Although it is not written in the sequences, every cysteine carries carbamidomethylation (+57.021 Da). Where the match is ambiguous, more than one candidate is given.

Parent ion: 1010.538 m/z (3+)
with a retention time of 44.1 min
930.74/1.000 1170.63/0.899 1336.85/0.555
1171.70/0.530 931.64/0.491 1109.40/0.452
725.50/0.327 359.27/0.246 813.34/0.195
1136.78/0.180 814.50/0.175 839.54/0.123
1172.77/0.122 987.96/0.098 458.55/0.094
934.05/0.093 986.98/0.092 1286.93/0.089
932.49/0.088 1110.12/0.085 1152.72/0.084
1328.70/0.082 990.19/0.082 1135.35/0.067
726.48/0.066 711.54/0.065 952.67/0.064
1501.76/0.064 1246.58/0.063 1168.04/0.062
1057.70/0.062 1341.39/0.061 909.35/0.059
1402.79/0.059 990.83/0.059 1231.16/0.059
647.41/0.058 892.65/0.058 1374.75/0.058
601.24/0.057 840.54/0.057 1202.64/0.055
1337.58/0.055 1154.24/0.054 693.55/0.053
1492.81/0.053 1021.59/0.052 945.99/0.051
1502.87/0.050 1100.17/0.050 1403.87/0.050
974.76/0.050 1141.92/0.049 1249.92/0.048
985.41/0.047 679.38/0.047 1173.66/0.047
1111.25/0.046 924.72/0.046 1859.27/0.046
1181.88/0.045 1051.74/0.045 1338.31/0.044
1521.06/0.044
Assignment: VLPQEDMPFLPDGTPLDIVLNPLGVPSR - probable, 90%
Modified residues: none
Theoretical neutral mass: 3028.5943 Da
Cleavages seen: 9 of 27
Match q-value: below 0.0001
Protein match: DNA-directed RNA polymerase subunit beta (rpoB, A0AAC9W5P9)
Taxon: Eubacterium limosum
Peaks accounted for: 930.74 y18(2+); 1170.63 b10; 1171.70 b10 M+1; 1109.40 y21(2+); 725.50 y7; 359.27 y3; 813.34 b7; 839.54 y8; 986.98 y19(2+); 1286.93 b24(2+); 1152.72 b10-18; 990.19 b18(2+); 726.48 y7 M+1; 952.67 y9; 1057.70 b9; 840.54 y8 M+1; 1100.17 y21-18(2+)

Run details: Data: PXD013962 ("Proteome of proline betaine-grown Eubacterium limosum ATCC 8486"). Origin (species): Eubacterium limosum. Conditions of this sample: strain: ATCC 8486; material: cells; medium: defined medium with 50 mM proline betaine; treatment: growth substrate proline betaine. Digestion of the proteins employed trypsin. The spectra were recorded on Orbitrap Fusion. MS2 resolution: low (0.5 m/z tolerance).